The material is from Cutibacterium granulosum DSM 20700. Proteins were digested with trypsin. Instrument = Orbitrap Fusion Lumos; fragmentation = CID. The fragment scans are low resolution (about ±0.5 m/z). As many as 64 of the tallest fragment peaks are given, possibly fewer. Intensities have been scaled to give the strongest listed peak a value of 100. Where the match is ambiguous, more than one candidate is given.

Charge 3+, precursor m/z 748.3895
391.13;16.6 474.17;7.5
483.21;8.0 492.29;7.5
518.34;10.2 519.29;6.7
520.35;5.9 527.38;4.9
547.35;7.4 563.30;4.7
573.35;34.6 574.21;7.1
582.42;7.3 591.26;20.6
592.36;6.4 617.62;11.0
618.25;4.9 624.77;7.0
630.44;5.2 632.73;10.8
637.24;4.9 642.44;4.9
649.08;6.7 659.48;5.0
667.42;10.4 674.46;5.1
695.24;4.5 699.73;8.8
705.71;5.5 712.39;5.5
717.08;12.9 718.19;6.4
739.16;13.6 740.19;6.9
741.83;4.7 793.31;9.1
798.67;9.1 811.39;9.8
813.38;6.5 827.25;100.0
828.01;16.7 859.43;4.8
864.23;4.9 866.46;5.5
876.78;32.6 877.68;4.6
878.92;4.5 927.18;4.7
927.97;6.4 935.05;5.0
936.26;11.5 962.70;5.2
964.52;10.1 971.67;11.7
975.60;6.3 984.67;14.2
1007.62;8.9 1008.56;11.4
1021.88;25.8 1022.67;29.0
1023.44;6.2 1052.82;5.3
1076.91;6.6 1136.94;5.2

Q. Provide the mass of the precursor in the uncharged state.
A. 2242.147 Da = 3 × (m/z − 1.00728).

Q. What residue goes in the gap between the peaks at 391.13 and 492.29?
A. A residue mass of 101.05, that of threonine (T), matches the observed gap of 101.16.

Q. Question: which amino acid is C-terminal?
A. Lysine, K.

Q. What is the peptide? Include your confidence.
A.
1) AGFDTVGYVVAQAPEHVVANAK (prob. 99%)

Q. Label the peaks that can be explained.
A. b(4) 391.13; b(5)-H2O 474.17; b(5) 492.29; y(10)++ 518.34; b(6)-H2O or y(11)-H2O++ 573.35; y(11)++ 582.42; b(6) 591.26; b(6) M+1 592.36; y(13)++ 667.42; y(14)++ 717.08; b(8)-H2O 793.31; y(15)++ 798.67; b(8) 811.39; y(16)++ 827.25; y(17)++ 876.78; y(18)++ 927.18; y(9) 964.52; y(19)++ 984.67

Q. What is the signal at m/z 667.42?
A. What appears at m/z 667.42 is y(13)++, namely the last 13 residues (VAQAPEHVVANAK), charge 2+.

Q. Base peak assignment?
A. m/z 827.25 is identified as y(16)++, representing the last 16 residues (GYVVAQAPEHVVANAK), charge 2+.

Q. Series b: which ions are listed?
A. b4, b5, b6 and b8.